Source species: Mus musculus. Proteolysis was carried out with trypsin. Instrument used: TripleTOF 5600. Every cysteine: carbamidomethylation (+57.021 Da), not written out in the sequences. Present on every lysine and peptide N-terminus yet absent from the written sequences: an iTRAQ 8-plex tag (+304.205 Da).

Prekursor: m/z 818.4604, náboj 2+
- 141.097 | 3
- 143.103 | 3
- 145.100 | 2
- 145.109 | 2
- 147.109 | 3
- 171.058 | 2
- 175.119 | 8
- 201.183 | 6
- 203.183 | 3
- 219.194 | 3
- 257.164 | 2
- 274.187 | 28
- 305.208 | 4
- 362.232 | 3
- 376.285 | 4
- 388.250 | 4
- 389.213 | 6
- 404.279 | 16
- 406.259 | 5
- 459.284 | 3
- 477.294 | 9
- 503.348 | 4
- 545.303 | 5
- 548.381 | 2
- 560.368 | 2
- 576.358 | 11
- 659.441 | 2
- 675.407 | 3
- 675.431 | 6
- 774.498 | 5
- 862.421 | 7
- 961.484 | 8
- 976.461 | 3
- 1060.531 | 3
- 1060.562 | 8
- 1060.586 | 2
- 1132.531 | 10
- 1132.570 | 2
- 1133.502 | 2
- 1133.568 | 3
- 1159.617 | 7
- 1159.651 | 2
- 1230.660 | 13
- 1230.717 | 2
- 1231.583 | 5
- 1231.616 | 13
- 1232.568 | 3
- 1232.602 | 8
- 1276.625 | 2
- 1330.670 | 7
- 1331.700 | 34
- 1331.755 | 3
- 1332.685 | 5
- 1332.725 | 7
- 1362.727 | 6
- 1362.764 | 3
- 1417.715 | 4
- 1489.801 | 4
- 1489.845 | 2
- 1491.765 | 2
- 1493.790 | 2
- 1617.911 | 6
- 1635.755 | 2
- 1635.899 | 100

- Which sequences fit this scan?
  TAVVVGTVTDDVR
Estimated confidence: 99%

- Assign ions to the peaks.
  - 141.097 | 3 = unassigned
- 143.103 | 3 = unassigned
- 145.100 | 2 = unassigned
- 145.109 | 2 = unassigned
- 147.109 | 3 = unassigned
- 171.058 | 2 = unassigned
- 175.119 | 8 = y1
- 201.183 | 6 = unassigned
- 203.183 | 3 = unassigned
- 219.194 | 3 = unassigned
- 257.164 | 2 = y2-NH3
- 274.187 | 28 = y2
- 305.208 | 4 = intact tag
- 362.232 | 3 = unassigned
- 376.285 | 4 = unassigned
- 388.250 | 4 = unassigned
- 389.213 | 6 = y3
- 404.279 | 16 = unassigned
- 406.259 | 5 = b1
- 459.284 | 3 = b2-H2O
- 477.294 | 9 = b2
- 503.348 | 4 = unassigned
- 545.303 | 5 = unassigned
- 548.381 | 2 = unassigned
- 560.368 | 2 = unassigned
- 576.358 | 11 = b3
- 659.441 | 2 = unassigned
- 675.407 | 3 = unassigned
- 675.431 | 6 = b4
- 774.498 | 5 = b5
- 862.421 | 7 = y8
- 961.484 | 8 = y9
- 976.461 | 3 = unassigned
- 1060.531 | 3 = unassigned
- 1060.562 | 8 = y10
- 1060.586 | 2 = unassigned
- 1132.531 | 10 = unassigned
- 1132.570 | 2 = unassigned
- 1133.502 | 2 = unassigned
- 1133.568 | 3 = unassigned
- 1159.617 | 7 = y11
- 1159.651 | 2 = unassigned
- 1230.660 | 13 = y12
- 1230.717 | 2 = unassigned
- 1231.583 | 5 = unassigned
- 1231.616 | 13 = unassigned
- 1232.568 | 3 = unassigned
- 1232.602 | 8 = unassigned
- 1276.625 | 2 = unassigned
- 1330.670 | 7 = unassigned
- 1331.700 | 34 = unassigned
- 1331.755 | 3 = unassigned
- 1332.685 | 5 = unassigned
- 1332.725 | 7 = unassigned
- 1362.727 | 6 = b11
- 1362.764 | 3 = unassigned
- 1417.715 | 4 = unassigned
- 1489.801 | 4 = unassigned
- 1489.845 | 2 = unassigned
- 1491.765 | 2 = unassigned
- 1493.790 | 2 = unassigned
- 1617.911 | 6 = unassigned
- 1635.755 | 2 = unassigned
- 1635.899 | 100 = unassigned

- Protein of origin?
  Large ribosomal subunit protein eL18 (Rpl18, P35980), residues 79 to 91.